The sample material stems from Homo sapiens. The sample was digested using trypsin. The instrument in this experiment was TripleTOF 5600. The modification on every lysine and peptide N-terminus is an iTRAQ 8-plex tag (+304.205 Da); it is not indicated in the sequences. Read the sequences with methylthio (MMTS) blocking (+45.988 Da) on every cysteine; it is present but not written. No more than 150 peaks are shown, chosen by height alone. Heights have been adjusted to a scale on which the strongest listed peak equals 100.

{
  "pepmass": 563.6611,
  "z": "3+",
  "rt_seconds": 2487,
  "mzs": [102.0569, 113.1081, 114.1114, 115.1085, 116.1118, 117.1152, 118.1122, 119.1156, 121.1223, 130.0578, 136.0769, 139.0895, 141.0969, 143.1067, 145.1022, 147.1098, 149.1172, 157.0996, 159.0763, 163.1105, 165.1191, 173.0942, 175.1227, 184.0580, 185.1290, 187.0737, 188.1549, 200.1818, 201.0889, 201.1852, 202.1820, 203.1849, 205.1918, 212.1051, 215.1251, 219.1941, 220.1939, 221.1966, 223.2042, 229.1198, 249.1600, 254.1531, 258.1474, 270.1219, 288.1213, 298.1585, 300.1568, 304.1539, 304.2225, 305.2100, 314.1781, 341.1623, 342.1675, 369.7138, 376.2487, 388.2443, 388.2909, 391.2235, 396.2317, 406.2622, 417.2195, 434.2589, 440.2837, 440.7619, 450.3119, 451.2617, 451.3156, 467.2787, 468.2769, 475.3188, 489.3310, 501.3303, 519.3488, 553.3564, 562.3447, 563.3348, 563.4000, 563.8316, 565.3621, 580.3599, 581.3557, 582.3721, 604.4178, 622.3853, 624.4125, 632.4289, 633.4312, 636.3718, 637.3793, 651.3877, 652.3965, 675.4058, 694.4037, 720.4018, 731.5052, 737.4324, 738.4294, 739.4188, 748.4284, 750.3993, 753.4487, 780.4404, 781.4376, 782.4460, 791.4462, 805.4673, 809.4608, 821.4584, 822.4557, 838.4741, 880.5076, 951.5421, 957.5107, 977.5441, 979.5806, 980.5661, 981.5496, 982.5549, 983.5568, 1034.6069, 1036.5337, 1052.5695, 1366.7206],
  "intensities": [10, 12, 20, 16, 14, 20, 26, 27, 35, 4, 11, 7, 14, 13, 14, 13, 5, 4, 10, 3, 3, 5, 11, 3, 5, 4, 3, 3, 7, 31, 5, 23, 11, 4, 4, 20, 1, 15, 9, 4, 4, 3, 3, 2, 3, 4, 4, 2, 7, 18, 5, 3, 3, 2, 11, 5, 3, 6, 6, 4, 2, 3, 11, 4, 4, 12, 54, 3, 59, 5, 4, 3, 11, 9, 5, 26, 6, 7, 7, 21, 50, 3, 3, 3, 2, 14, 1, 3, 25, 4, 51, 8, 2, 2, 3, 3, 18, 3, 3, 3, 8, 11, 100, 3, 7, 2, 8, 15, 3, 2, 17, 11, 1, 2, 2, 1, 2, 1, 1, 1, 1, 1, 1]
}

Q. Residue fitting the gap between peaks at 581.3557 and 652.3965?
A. Spacing 71.0408 -> alanine (A), residue mass 71.0371.

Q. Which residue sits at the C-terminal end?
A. That is lysine (K).

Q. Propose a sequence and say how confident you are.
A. YLAEVATGEK
Estimated probability: 0.99
Other possibilities: none

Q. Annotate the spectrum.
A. 113.1081 (reporter ion), 114.1114 (reporter ion), 115.1085 (reporter ion), 116.1118 (reporter ion), 117.1152 (reporter ion), 118.1122 (reporter ion), 119.1156 (reporter ion), 121.1223 (reporter ion), 136.0769 (Imm-Y), 159.0763 (int. TG), 185.1290 (int. LA), 229.1198 (int. EV), 300.1568 (int. AEV), 305.2100 (whole tag), 369.7138 (y4(2+)), 396.2317 (y5-H2O(2+)), 440.2837 (a1), 451.3156 (y1), 468.2769 (b1), 553.3564 (a2), 562.3447 (y2-H2O), 580.3599 (y2), 581.3557 (b2), 637.3793 (y3), 652.3965 (b3), 738.4294 (y4), 781.4376 (b4), 782.4460 (b4 M+1), 791.4462 (y5-H2O), 809.4608 (y5), 880.5076 (b5), 951.5421 (b6)

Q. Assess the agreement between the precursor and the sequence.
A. The calculated m/z comes out at 563.6608, for an error of +0.5 ppm.

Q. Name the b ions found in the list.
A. b1, b2, b3, b4, b5 and b6.

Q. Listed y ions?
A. y1, y2, y3, y4 and y5.